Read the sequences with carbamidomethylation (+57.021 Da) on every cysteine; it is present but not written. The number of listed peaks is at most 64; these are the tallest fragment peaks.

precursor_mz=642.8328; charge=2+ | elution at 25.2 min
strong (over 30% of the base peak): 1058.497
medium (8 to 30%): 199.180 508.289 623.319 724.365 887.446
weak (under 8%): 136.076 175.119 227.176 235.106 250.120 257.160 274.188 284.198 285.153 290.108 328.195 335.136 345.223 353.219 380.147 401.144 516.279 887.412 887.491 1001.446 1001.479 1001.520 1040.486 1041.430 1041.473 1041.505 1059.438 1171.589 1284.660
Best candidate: LIGNYTDYAVR, probability 0.99
Mods: none; Monoisotopic mass: 1283.6510 Da; Bond coverage: 10 of 10; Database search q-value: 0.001
What each peak is: 136.08: imm Y | 175.12: y1+ | 199.18: a2+ | 227.18: b2+ | 235.11: internal-YA | 257.16: y2-NH3+ | 274.19: y2+ | 284.20: b3+ | 328.20: y3-NH3+ | 335.14: internal-GNY | 345.22: y3+ | 380.15: internal-YTD | 508.29: y4+ | 623.32: y5+ | 724.37: y6+ | 887.41: y7+ | 1001.48: y8+ | 1040.49: y9-H2O+ | 1041.47: y9-NH3+ | 1058.50: y9+ | 1171.59: y10+ | 1284.66: precursor+

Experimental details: Material from Bacillus thuringiensis was analysed. Conditions of this sample: strain: CT-43. Protease used: trypsin.